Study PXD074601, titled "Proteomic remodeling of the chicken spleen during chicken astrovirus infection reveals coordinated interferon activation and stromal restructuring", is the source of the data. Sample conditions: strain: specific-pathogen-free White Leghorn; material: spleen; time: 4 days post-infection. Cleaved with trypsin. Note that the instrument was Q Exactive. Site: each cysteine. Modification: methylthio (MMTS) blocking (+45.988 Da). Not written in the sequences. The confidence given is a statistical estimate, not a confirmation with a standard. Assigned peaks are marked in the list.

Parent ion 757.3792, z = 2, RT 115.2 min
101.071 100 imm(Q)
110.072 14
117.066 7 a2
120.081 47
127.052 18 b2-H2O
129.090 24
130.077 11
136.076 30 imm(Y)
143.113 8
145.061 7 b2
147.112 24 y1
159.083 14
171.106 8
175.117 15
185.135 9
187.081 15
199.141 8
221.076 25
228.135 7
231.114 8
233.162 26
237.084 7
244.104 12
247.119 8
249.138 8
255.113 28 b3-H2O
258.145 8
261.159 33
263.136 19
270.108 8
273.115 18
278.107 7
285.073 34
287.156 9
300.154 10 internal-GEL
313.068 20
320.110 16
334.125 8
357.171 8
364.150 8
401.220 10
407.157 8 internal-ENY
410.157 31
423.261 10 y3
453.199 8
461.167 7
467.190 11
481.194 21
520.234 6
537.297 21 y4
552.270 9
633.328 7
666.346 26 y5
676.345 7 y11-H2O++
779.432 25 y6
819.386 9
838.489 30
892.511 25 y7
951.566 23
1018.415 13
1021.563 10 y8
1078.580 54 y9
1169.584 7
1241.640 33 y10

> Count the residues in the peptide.
Its length is 13 residues.

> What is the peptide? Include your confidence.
{"GSQYGELIENYIK": "near certain, 99%"}